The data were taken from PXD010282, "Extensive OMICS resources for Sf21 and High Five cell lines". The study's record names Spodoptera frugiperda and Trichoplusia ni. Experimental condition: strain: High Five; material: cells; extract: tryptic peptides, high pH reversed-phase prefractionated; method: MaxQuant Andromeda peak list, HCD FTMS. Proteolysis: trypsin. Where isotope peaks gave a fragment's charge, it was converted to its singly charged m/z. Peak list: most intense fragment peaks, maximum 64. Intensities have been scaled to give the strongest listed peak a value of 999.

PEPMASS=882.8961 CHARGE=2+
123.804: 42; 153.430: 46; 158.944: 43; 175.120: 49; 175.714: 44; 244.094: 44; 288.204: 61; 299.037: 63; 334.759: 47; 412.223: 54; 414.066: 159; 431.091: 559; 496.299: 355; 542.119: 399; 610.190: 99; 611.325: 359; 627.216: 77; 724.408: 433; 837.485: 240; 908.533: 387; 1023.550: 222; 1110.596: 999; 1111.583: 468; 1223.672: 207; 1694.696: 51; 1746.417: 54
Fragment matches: 175.120 [y1], 244.094 [int DQ], 288.204 [y2], 299.037 [b2], 414.066 [b3], 496.299 [y4], 542.119 [b4], 611.325 [y5], 724.408 [y6], 837.485 [y7], 908.533 [y8], 1023.550 [y9], 1110.596 [y10], 1223.672 [y11]
Proposed peptides:
#1 M[Oxidation]C[Trioxidation]DQISDAILDAHLR 0.90
Mods: oxidation on M1 and trioxidation on C2 | Chemical formula: C70H117N21O28S2 | Backbone bonds with an ion: 12 of 14 | Stretches of unproven order: M1-C2, A12-H13